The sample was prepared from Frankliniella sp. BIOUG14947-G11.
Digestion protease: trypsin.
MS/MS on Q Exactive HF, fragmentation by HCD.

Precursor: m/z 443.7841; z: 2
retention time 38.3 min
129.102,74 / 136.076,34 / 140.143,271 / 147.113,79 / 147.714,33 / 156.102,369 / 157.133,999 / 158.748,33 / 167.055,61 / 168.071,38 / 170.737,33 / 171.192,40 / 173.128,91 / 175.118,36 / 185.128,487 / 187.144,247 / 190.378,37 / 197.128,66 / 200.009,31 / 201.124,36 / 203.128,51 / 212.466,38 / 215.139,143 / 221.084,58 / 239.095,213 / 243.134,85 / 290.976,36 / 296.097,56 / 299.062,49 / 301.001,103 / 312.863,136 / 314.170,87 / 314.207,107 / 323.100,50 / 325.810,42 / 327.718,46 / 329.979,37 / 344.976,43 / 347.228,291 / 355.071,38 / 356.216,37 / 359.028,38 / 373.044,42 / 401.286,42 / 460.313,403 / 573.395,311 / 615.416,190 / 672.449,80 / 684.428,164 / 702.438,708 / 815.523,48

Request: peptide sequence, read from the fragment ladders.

The precursor's neutral mass is 885.554 Da, given m/z 443.7841 and charge 2+.

y series | from C-terminus | start H2O + H+ (19.018):
y1 147.113: +128.095 = K
y ion 347.228: +200.115 = possibly L/I + S, or T + V
y ion 460.313: +113.085 = L/I
y ion 573.395: +113.082 = L/I
y ion 702.438: +129.043 = E
y ion 815.523: +113.085 = L/I
Delta mass, final y ion to intact peptide (MH+): 71.04 = A

b series, read from the N-terminus, beginning at a proton (1.007):
b2 185.128: +184.121 = possibly A + L/I
b3 314.170: +129.042 = E

From these steps alone: ALELL(200.115 Da)K. L = Leu or Ile.

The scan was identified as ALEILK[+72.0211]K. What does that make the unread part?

K[+72.0211] accounts for the 200.115 gap (calc. 200.116).
Total: 885.554 Da calculated, 885.554 Da from the precursor.

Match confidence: good, 90%
Matched peaks: [(129.10, "y1-H2O"), (147.11, "y1"), (157.13, "a2"), (185.13, "b2"), (215.14, "int LE-CO"), (243.13, "int LE"), (314.17, "b3"), (314.21, "int LK[+72.0211]"), (347.23, "y2"), (356.22, "int LEI"), (460.31, "y3"), (573.40, "y4"), (684.43, "y5-H2O"), (702.44, "y5"), (815.52, "y6")]